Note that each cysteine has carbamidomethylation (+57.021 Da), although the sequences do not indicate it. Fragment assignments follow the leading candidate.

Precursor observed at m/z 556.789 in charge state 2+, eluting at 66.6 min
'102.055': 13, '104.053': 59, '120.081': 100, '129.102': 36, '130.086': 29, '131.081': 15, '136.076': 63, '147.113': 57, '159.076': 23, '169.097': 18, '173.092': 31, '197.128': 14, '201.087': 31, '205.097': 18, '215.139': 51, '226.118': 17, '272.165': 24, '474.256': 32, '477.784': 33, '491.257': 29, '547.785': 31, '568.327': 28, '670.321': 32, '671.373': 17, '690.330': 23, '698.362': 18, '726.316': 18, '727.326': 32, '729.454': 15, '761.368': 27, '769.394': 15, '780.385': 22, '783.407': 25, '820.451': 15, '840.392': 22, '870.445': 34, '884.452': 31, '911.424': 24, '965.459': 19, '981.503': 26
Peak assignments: 147.113 -> y1 +K, 698.362 -> y5, 769.394 -> y6 +A, 870.445 -> y7 +T, 129.102 -> y1-H2O, 130.086 -> y1-NH3, 102.055 -> a1, 215.139 -> a2, 547.785 -> parent-H2O++
Proposed sequence: ELTAHDWLK (0.99)
Formula: C51H77N13O15
Matched intensity: 24%
Cleavages seen: 4 of 8
Stretches of unproven order: E1-L2, H5-L8

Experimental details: Proteolysis: trypsin. Tandem mass spectra were obtained on Orbitrap Exploris 480 by means of HCD fragmentation.